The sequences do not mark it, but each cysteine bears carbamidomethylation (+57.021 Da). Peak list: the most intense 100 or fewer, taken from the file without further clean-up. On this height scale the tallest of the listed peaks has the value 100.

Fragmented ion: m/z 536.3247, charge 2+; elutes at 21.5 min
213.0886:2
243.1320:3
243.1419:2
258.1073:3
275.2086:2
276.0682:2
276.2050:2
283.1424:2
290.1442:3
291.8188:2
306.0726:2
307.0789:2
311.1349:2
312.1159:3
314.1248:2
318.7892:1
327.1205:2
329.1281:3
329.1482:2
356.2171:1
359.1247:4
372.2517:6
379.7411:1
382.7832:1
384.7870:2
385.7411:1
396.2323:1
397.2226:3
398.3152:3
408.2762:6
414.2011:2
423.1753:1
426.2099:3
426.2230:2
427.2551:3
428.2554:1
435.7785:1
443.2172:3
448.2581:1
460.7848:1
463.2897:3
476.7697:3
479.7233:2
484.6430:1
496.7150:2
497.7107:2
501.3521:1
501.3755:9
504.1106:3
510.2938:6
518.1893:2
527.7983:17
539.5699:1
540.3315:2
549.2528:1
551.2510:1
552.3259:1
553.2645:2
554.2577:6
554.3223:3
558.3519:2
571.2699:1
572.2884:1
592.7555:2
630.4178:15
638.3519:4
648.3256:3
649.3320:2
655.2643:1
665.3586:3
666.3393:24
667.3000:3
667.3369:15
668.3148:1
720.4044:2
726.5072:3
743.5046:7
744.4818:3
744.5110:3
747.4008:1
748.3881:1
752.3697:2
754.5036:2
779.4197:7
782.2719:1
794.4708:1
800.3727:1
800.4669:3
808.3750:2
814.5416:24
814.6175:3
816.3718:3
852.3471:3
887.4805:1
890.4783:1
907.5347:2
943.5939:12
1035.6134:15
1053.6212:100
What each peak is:
m/z 275.2086: y2
m/z 501.3755: y4
m/z 630.4178: y5
m/z 743.5046: y6
m/z 372.2517: y6++
m/z 814.5416: y7
m/z 943.5939: y8
m/z 258.1073: b2
m/z 329.1482: b3
m/z 571.2699: b5
m/z 463.2897: y8-H2O++
m/z 311.1349: b3-H2O
m/z 312.1159: b3-NH3
m/z 553.2645: b5-H2O
m/z 666.3393: b6-H2O
m/z 779.4197: b7-H2O
m/z 907.5347: b8-H2O
m/z 356.2171: int(LEL)
m/z 427.2551: int(ALEL)
m/z 443.2172: int(EALE)
m/z 428.2554: int(ALEL) iso1
m/z 667.3369: b6-H2O iso1
m/z 744.5110: y6 iso1
Suggested sequence: QEALELIKK (99%)
Modifications: none | Formula: C48H86N12O15 | Error: +1.2 ppm | Share of listed intensity explained: 34% | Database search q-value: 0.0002 | Source protein: Complement C3 (C3, P01027) | Residues: 1043-1051 | Measured neutral mass: 1070.635 Da

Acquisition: The sample under study is from Mus musculus. Protease: trypsin. Mass spectrometer: timsTOF Pro.